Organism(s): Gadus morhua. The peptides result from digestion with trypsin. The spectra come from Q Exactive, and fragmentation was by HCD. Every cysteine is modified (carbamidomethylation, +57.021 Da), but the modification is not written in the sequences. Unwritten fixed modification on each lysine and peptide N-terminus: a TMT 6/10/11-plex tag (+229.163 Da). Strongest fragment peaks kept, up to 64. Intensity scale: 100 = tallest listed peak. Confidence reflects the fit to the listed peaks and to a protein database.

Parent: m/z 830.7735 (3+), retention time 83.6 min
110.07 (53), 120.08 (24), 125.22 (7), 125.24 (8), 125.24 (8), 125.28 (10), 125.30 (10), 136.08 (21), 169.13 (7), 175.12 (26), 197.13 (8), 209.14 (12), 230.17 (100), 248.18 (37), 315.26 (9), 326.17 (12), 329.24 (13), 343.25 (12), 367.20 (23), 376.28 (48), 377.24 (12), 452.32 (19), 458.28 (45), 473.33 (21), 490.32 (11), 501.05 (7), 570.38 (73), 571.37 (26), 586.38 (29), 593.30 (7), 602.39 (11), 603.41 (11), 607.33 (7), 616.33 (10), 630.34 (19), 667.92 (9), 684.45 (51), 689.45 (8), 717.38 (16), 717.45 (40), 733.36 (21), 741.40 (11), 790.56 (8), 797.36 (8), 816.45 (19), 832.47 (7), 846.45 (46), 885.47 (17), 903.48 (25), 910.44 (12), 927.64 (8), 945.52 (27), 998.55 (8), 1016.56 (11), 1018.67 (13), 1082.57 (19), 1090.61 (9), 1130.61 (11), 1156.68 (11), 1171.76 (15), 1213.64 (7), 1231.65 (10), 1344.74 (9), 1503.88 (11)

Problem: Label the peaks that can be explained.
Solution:
* 175.12 = y1
* 593.30 = y5
* 797.36 = y7
* 910.44 = y8
* 329.24 = b1
* 630.34 = b3
* 717.38 = b4
* 816.45 = b5
* 903.48 = b6
* 1016.56 = b7
* 1130.61 = b8
* 1231.65 = b9
* 1344.74 = b10
* 741.40 = b11(2+)
* 733.36 = y7-CH4SO
* 846.45 = y8-CH4SO
* 945.52 = y9-CH4SO
* 1082.57 = y10-CH4SO
* 885.47 = b6-H2O
* 998.55 = b7-H2O
* 1213.64 = b9-H2O
* 110.07 = imm(H)
* 120.08 = imm(F)
* 230.17 = intact tag

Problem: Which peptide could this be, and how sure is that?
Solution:
#1 VWDSVSLNTLHVLGM[+15.9949]GVFDR (confidence 0.99)